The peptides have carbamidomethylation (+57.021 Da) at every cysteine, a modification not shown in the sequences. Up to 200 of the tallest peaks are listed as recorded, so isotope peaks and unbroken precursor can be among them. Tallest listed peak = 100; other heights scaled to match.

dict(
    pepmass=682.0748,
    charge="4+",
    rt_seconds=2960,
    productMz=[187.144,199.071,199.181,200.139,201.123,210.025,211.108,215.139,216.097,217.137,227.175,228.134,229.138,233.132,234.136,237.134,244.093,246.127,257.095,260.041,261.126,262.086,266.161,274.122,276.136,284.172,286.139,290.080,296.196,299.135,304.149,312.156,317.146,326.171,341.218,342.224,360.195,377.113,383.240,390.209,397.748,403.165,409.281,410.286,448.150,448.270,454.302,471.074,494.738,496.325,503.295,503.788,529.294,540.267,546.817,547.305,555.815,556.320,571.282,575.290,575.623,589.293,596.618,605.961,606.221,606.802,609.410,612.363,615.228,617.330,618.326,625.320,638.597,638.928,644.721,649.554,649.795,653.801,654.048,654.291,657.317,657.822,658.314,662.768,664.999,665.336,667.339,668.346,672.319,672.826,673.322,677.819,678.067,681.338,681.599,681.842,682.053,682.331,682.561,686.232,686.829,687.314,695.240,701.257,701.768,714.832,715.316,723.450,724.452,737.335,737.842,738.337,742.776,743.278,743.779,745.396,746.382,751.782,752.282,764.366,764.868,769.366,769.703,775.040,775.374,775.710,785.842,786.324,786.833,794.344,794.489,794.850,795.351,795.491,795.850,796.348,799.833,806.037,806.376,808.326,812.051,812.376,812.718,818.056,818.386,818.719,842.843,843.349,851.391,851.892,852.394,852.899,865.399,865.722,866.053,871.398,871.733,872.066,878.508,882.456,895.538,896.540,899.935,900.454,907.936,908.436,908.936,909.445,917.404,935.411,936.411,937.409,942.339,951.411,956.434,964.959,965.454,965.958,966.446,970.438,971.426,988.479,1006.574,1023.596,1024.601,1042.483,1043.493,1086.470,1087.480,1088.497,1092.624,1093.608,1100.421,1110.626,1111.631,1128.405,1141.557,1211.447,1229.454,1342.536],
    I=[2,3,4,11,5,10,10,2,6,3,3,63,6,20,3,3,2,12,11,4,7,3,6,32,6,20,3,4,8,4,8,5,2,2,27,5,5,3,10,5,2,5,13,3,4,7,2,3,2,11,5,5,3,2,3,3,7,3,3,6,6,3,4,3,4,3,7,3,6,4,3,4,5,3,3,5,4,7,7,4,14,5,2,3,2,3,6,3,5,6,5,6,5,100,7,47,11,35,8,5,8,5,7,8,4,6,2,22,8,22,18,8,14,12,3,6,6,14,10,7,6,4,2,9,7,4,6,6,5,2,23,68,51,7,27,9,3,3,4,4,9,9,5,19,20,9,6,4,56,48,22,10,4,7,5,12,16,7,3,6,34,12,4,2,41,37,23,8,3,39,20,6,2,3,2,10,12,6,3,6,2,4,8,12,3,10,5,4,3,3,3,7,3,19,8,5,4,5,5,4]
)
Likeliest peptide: LCESNEGHQCGETLSQTANLLVHK (prob. 99%)
Mass error: +3.9 ppm
Cleavages seen: 15 of 23
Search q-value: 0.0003
From protein: Zinc finger protein 77 (ZNF77, Q15935)
Location: 110-133
Species: Homo sapiens
Precursor neutral mass: 2724.270 Da
Fragment assignments: 246.127 (a2+) | 266.161 (y2-H2O+) | 274.122 (b2+) | 284.172 (y2+) | 299.135 (internal-SQT-H2O) | 317.146 (internal-SQT) | 377.113 (internal-CES) | 383.240 (y3+) | 397.748 (y7++) | 403.165 (b3+) | 448.150 (internal-CGET) | 448.270 (y8++) | 496.325 (y4+) | 503.295 (y9-H2O++) | 503.788 (y9-NH3++) | 546.817 (y10-H2O++) | 547.305 (y10-NH3++) | 555.815 (y10++) | 556.320 (y10++ 13C) | 609.410 (y5+) | 612.363 (y11++) | 653.801 (y23++++) | 654.048 (y23++++ 13C) | 664.999 (y18+++) | 665.336 (y18+++ 13C) | 677.819 (precursor-NH3++++) | 678.067 (precursor-NH3++++ 13C) | 701.257 (b12++) | 723.450 (y6+) | 724.452 (y6+ 13C) | 742.776 (b13-H2O++) | 743.278 (b13-H2O++ 13C) | 743.779 (b13-H2O++ 13C2) | 751.782 (b13++) | 752.282 (b13++ 13C) | 775.040 (y21+++) | 775.374 (y21+++ 13C) | 775.710 (y21+++ 13C2) | 794.489 (y7+) | 795.491 (y7+ 13C) | 808.326 (b14++) | 818.056 (y22+++) | 818.386 (y22+++ 13C) | 818.719 (y22+++ 13C2) | 842.843 (b15-H2O++) | 843.349 (b15-H2O++ 13C) | 871.398 (y23+++) | 871.733 (y23+++ 13C) | 872.066 (y23+++ 13C2) | 878.508 (y8-NH3+) | 895.538 (y8+) | 896.540 (y8+ 13C) | 988.479 (y18-NH3++) | 1006.574 (y9-NH3+) | 1023.596 (y9+) | 1024.601 (y9+ 13C) | 1092.624 (y10-H2O+) | 1093.608 (y10-NH3+) | 1110.626 (y10+) | 1111.631 (y10+ 13C)
Likely interfering peptide: LNLLDTCAVCHQNIQSR/3 at m/z 681.34, with 228.134 (b2+) | 341.218 (b3+) | 390.209 (y3+) | 454.302 (b4+) | 745.396 (y6+) | 882.456 (y7+) | 1042.483 (y8+) | 1141.557 (y9+)

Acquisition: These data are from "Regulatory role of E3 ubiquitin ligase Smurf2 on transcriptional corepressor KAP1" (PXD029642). The origin of the sample is Homo sapiens. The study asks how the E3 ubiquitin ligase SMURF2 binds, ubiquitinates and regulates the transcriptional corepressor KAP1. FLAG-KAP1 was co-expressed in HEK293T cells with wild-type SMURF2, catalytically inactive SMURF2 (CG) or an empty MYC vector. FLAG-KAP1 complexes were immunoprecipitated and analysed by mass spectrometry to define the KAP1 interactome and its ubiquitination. Sample details: strain: HEK293T; material: cells; genotype: FLAG-KAP1 overexpression. The protease used was trypsin. Measured on Q Exactive (HCD).